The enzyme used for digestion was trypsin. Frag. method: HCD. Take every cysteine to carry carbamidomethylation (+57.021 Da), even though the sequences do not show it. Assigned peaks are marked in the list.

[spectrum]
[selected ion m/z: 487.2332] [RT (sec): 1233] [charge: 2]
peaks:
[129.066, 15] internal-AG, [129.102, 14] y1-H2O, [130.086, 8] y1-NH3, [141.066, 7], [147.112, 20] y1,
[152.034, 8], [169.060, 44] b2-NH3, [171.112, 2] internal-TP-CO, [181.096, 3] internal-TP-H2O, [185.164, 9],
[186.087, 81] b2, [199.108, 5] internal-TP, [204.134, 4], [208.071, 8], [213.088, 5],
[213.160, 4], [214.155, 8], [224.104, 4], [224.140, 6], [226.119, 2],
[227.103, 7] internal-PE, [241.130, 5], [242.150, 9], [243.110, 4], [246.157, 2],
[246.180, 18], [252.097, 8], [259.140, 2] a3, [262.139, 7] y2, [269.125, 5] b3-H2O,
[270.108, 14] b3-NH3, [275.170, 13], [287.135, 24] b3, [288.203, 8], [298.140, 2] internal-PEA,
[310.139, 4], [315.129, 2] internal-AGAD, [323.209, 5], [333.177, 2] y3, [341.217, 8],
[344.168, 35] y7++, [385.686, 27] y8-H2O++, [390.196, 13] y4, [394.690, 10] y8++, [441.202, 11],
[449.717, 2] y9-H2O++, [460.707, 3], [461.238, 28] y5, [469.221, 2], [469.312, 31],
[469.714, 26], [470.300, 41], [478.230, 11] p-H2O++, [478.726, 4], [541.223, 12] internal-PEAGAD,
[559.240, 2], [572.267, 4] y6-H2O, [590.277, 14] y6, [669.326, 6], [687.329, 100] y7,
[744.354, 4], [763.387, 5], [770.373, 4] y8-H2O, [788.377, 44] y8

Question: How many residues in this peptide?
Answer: It has 10 residues.

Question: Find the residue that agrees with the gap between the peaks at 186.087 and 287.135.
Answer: Between the peaks lies a gap of 101.048, matching threonine (T), for which the residue mass is 101.048.

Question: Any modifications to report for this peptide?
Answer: Nope.

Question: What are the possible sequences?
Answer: GQTPEAGADK
Match confidence: 99%
Not ruled out: nothing close